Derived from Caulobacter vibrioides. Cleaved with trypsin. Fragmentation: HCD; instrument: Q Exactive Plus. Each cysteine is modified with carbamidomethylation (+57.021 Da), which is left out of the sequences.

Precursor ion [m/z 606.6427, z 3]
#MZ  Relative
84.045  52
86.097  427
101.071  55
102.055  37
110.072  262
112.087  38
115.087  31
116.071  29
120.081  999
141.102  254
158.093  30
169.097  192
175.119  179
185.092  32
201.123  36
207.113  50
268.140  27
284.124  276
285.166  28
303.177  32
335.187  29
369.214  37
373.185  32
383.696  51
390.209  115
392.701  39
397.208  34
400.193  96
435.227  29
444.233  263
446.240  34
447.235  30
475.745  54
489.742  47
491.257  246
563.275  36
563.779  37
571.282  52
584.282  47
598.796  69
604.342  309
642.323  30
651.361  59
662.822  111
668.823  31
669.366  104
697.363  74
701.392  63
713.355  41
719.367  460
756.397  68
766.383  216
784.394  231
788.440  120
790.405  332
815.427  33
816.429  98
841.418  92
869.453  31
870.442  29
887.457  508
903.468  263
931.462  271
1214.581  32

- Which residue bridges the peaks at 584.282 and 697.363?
  Gap: 113.081 | Match: leucine or isoleucine (L/I) | Residue mass: 113.084

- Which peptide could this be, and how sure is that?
  DQRPSISFPADLTSQR
Confidence: very strong

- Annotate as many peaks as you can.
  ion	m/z
y1	175.119
y2	303.177
y3	390.209
y4	491.257
y5	604.342
y6	719.367
y7	790.405
y8	887.457
y8^2	444.233
b3	400.193
b5	584.282
b6	697.363
b7	784.394
b7^2	392.701
b8	931.462
b11	1214.581
y1-NH3	158.093
y2-H2O	285.166
y3-NH3	373.185
y8-H2O	869.453
y8-H2O^2	435.227
b7-H2O	766.383
b7-H2O^2	383.696
a6	669.366
a7	756.397
a8	903.468
internal PA-CO	141.102
internal PA	169.097
internal PS	185.092
internal SI	201.123
internal PAD	284.124
internal PADL	397.208
immonium Q-NH3	84.045
immonium L/I	86.097
immonium Q	101.071
immonium R-NH3	112.087
immonium F	120.081

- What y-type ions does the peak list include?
  y1, y2, y3, y4, y5, y6, y7 and y8.